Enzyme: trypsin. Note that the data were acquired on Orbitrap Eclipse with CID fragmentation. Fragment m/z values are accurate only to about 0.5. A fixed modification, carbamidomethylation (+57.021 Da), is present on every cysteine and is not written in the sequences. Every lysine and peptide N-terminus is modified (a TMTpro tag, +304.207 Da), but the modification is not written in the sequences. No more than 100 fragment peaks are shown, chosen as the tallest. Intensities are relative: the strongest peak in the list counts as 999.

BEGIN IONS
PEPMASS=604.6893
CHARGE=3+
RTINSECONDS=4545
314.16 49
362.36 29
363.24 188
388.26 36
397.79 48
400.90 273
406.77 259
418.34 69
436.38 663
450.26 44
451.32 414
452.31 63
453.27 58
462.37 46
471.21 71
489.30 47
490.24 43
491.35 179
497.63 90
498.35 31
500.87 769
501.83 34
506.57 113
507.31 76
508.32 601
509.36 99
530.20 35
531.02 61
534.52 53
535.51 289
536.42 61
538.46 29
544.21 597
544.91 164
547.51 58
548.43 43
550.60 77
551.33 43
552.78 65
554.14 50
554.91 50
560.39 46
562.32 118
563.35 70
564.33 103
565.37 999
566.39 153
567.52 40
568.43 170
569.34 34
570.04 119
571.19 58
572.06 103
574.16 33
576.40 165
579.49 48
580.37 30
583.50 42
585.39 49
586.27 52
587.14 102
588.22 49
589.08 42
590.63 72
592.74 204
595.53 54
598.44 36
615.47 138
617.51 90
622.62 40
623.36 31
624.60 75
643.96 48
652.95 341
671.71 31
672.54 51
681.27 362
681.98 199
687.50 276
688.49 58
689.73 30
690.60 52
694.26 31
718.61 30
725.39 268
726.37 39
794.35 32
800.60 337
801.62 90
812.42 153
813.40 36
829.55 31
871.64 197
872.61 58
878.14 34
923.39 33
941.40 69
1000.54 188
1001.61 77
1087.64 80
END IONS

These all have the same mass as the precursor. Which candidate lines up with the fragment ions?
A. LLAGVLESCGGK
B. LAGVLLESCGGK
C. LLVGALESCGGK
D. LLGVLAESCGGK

Candidate D.

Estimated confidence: confident, 99%
Identified fragments:
- 565.37: y3
- 500.87: b7(2+)
- 436.38: b6(2+)
- 508.32: y2
- 544.21: b8(2+)
- 451.32: y1
- 681.27: b11(2+)
- 652.95: b10(2+)
- 800.60: b5
- 535.51: b8-18(2+)
- 687.50: b4
- 400.90: b5(2+)
- 725.39: y4
- 406.77: y5(2+)
- 871.64: b6
- 363.24: y4(2+)
- 1000.54: b7
- 491.35: y2-17
- 566.39: y3 M+1
- 812.42: y5
- 615.47: b9-18(2+)
- 506.57: y7(2+)
- 509.36: y2 M+1
- 801.62: b5 M+1
- 1087.64: b8
- 1001.61: b7 M+1
- 471.21: y6(2+)
- 418.34: b1
- 941.40: y6
- 452.31: y1 M+1
- 688.49: b4 M+1
- 872.61: b6 M+1
- 560.39: a3
- 726.37: y4 M+1
- 813.40: y5 M+1